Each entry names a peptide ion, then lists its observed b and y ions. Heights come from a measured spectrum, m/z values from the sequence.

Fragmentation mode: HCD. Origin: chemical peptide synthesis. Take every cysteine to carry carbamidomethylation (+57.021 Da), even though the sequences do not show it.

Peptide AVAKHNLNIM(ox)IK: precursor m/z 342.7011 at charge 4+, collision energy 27
(147.113,98) <y1>
(171.113,65) <b2>
(260.197,74) <y2>
(260.662,18) <y4++>
(311.177,14) <b6++>
(317.683,6) <y5++>
(367.719,22) <b7++>
(374.225,8) <y6++>
(399.897,26) <y10+++>
(407.232,100) <y3>
(424.741,61) <b8++>
(431.247,12) <y7++>
(432.920,9) <y11+++>
(481.283,21) <b9++>
(499.776,16) <y8++>
(507.304,4) <b5>
(520.316,26) <y4>
(563.824,6) <y9++>
(599.342,19) <y10++>
(621.347,12) <b6>
(634.359,13) <y5>
(734.431,7) <b7>
(848.474,14) <b8>

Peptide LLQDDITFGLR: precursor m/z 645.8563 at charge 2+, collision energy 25
(175.119,9) <y1>
(227.175,55) <b2>
(288.203,3) <y2>
(345.224,21) <y3>
(355.234,21) <b3>
(470.261,7) <b4>
(492.293,23) <y4>
(532.772,100) <y9++>
(585.288,12) <b5>
(589.314,34) <y10++>
(593.341,56) <y5>
(698.372,5) <b6>
(706.425,19) <y6>
(799.420,2) <b7>
(821.452,24) <y7>
(936.479,79) <y8>
(946.488,1) <b8>
(1064.537,97) <y9>
(1116.594,1) <b10>
(1177.621,5) <y10>

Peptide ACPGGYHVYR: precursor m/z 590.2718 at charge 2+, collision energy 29
(175.119,6) <y1>
(232.075,20) <b2>
(338.182,4) <y2>
(397.701,1) <y6++>
(426.212,5) <y7++>
(437.251,3) <y3>
(474.738,100) <y8++>
(554.753,6) <y9++>
(574.310,5) <y4>
(737.373,2) <y5>
(794.394,4) <y6>
(851.416,11) <y7>
(948.469,76) <y8>

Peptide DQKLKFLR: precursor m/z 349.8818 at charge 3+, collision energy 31
(175.119,50) <y1>
(218.139,4) <y3++>
(244.093,8) <b2>
(282.187,3) <y4++>
(288.203,61) <y2>
(338.729,6) <y5++>
(372.188,2) <b3>
(402.776,10) <y6++>
(435.271,100) <y3>
(485.272,4) <b4>
(563.366,43) <y4>
(676.450,30) <y5>
(804.545,2) <y6>

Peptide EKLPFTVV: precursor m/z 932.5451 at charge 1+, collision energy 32
(217.155,4) <y2>
(258.145,13) <b2>
(318.202,10) <y3>
(371.229,36) <b3>
(465.271,4) <y4>
(468.282,3) <b4>
(562.324,100) <y5>
(615.350,17) <b5>
(675.408,18) <y6>
(716.398,15) <b6>
(803.503,2) <y7>
(815.466,22) <b7>

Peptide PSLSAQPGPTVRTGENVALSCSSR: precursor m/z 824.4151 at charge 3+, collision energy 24
(185.092,5) <b2>
(298.176,3) <b3>
(385.208,5) <b4>
(456.245,5) <b5>
(584.304,22) <b6>
(780.367,3) <y7>
(867.434,3) <y16++>
(895.944,5) <y17++>
(944.471,100) <y18++>
(1008.500,15) <y19++>
(1044.019,8) <y20++>
(1087.535,15) <y21++>
(1144.077,7) <y22++>
(1187.593,5) <y23++>

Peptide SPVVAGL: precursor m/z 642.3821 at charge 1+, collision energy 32
(132.102,2) <y1>
(185.092,16) <b2>
(189.123,9) <y2>
(260.160,5) <y3>
(284.160,100) <b3>
(359.229,9) <y4>
(383.229,50) <b4>
(454.266,23) <b5>
(511.287,12) <b6>
(555.350,2) <y6>

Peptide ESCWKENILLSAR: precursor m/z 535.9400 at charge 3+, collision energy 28
(175.119,4) <y1>
(217.082,3) <b2>
(223.640,3) <y4++>
(246.156,3) <y2>
(280.182,5) <y5++>
(333.188,36) <y3>
(377.113,2) <b3>
(446.272,100) <y4>
(467.690,2) <b7++>
(522.314,9) <y9++>
(524.232,4) <b8++>
(559.356,61) <y5>
(615.354,10) <y10++>
(672.440,4) <y6>
(695.369,12) <y11++>
(738.885,5) <y12++>
(786.483,2) <y7>
(915.526,3) <y8>
(934.372,8) <b7>
(1047.456,6) <b8>

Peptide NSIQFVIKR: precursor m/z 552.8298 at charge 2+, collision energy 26
(175.119,14) <y1>
(202.082,33) <b2>
(303.214,9) <y2>
(315.166,35) <b3>
(395.750,9) <y6++>
(416.298,18) <y3>
(443.225,9) <b4>
(452.292,49) <y7++>
(495.808,37) <y8++>
(515.366,22) <y4>
(590.293,6) <b5>
(662.435,57) <y5>
(689.362,4) <b6>
(790.493,100) <y6>
(802.446,2) <b7>
(903.577,23) <y7>
(990.609,2) <y8>

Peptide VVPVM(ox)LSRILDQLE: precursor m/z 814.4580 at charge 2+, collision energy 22
(148.060,2) <y1>
(199.144,5) <b2>
(261.145,6) <y2>
(389.203,4) <y3>
(504.230,8) <y4>
(562.847,1) <b10++>
(617.314,3) <y5>
(620.360,1) <b11++>
(655.385,1) <b6>
(684.389,22) <b12++>
(715.390,100) <y12++>
(730.398,2) <y6>
(740.931,12) <b13++>
(764.924,1) <y13++>
(886.499,1) <y7>
(898.518,2) <b8>
(973.531,2) <y8>
(1011.602,3) <b9>
(1086.615,1) <y9>
(1124.686,9) <b10>
(1233.651,2) <y10>
(1239.713,3) <b11>
(1367.771,3) <b12>
(1429.772,4) <y12>